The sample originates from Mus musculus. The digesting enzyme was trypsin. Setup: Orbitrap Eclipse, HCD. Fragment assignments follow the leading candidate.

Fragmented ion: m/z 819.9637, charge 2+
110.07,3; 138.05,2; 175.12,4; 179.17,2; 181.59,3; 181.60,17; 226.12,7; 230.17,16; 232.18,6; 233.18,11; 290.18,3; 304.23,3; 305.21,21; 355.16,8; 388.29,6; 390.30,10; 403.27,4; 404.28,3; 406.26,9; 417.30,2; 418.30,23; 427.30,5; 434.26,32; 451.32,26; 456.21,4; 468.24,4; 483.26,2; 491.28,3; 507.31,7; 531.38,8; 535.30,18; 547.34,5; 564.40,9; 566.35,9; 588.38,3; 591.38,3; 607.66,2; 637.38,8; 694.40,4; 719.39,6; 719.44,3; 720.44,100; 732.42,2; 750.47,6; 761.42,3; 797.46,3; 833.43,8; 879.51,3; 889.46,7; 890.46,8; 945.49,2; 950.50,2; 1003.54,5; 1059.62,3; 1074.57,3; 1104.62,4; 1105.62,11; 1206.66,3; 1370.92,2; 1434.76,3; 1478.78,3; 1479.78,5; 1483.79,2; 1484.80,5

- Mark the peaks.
  305.21 cleaved tag, 355.16 internal PQE, 406.26 a1, 434.26 b1, 451.32 y1, 456.21 internal TPQE, 468.24 internal PQEI, 507.31 a2, 535.30 b2, 566.35 y2, 637.38 y3, 750.47 y4, 879.51 y5, 889.46 b5, 890.46 b5 M+1, 1104.62 y7

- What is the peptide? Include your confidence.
  [+304.2071]-ETPQEIAS[+27.9949]K[+304.2071]
How sure: 90%
Other contenders: none

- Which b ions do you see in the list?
  b1, b2 and b5.